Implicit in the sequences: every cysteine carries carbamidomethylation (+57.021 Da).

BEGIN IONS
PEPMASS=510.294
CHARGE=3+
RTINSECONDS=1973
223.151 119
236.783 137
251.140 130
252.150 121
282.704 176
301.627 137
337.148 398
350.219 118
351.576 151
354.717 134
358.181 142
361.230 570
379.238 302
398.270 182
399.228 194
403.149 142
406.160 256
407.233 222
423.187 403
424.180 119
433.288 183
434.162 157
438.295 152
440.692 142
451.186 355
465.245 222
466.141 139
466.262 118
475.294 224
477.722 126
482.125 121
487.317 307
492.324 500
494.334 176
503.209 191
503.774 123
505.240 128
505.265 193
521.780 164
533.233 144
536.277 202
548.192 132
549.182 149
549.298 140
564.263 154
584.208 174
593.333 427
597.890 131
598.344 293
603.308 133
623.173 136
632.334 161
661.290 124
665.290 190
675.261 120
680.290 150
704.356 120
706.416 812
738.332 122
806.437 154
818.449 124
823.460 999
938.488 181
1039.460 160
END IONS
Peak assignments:
487.32 y4
823.46 y7
938.49 y8
379.24 b3
492.32 b4
706.42 b6
521.78 b9++
598.34 y5-NH3
806.44 y7-NH3
361.23 b3-H2O
475.29 b4-NH3
337.15 int. E(-h2o)PQ
451.19 int. E(-h2o)PQN
Rank 1: LKHLVDE(-h2o)PQNLIK
How sure: 35%
Alternative assignments: none close
Measured neutral mass: 1527.860 Da

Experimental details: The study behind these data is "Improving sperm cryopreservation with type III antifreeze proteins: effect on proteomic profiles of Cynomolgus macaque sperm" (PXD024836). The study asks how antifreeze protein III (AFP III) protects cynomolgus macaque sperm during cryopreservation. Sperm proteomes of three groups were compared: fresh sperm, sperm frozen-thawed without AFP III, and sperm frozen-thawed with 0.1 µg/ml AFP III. The sample: organism: Macaca fascicularis; material: sperm. Protein cleavage by trypsin. Acquisition instrument: timsTOF Pro.